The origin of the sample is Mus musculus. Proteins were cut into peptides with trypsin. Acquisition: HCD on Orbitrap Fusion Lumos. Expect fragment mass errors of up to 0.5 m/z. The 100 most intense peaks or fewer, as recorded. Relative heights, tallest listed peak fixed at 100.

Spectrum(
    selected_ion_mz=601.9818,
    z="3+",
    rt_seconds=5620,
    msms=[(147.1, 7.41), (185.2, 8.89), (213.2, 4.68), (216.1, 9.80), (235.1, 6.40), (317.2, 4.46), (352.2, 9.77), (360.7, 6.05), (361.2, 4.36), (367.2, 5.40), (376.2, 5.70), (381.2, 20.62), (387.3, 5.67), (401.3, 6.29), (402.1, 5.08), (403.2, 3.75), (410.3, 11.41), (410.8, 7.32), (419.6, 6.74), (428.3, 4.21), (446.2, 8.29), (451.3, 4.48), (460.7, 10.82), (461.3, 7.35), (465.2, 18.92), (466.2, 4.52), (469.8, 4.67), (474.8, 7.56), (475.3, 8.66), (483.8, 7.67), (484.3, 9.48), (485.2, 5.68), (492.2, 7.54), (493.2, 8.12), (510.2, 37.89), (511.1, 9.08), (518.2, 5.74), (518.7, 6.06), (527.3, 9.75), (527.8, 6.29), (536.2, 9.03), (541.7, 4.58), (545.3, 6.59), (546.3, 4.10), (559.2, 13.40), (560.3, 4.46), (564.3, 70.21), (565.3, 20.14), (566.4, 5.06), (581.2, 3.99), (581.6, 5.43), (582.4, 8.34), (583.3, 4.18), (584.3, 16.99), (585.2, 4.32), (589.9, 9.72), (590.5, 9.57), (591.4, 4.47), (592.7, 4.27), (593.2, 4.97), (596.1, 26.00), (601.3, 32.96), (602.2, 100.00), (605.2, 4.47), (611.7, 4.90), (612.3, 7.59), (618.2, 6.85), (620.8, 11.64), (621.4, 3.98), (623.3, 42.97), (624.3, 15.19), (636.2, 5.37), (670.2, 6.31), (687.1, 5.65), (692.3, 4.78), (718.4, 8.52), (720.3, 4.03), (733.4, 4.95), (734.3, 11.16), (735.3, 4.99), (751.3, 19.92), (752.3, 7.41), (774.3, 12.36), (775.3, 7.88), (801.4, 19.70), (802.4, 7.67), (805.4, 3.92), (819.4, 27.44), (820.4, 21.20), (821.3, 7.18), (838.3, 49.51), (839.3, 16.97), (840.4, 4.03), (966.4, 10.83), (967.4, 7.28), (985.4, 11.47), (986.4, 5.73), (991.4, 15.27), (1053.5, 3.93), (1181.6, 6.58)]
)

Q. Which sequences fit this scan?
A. ITHLVPGTFSQLESM(+15.99)K
How sure: 99%

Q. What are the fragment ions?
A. 147.1 -> y1 | 352.2 -> b3 | 376.2 -> y6(2+) | 381.2 -> y3 | 401.3 -> b8-H2O(2+) | 410.3 -> b8(2+) | 419.6 -> y7(2+) | 465.2 -> b4 | 466.2 -> b4 13C | 474.8 -> b9-H2O(2+) | 483.8 -> b9(2+) | 493.2 -> y8(2+) or y4-NH3 | 510.2 -> y4 | 511.1 -> y4 13C | 518.2 -> b10-H2O(2+) | 527.3 -> b10(2+) | 564.3 -> b5 | 565.3 -> b5 13C | 582.4 -> b11-H2O(2+) | 596.1 -> precursor-H2O(3+) | 605.2 -> y5-H2O | 611.7 -> y11-H2O(2+) | 620.8 -> y11(2+) | 623.3 -> y5 | 624.3 -> y5 13C | 670.2 -> y12(2+) | 718.4 -> b7 | 733.4 -> y6-H2O | 734.3 -> y6-NH3 | 735.3 -> y6-NH3 13C | 751.3 -> y6 | 752.3 -> y6 13C | 801.4 -> b8-H2O | 802.4 -> b8-H2O 13C | 819.4 -> b8 | 838.3 -> y7 | 839.3 -> y7 13C | 966.4 -> b9 | 985.4 -> y8 | 986.4 -> y8 13C | 1053.5 -> b10 | 1181.6 -> b11

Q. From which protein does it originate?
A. Peroxidasin homolog (Pxdn, Q3UQ28), residues 167 to 182.

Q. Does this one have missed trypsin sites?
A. The peptide contains none.

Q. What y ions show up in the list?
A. y1, y3, y4, y5, y6, y7, y8, y11 and y12.

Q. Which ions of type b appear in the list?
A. b3, b4, b5, b7, b8, b9, b10 and b11.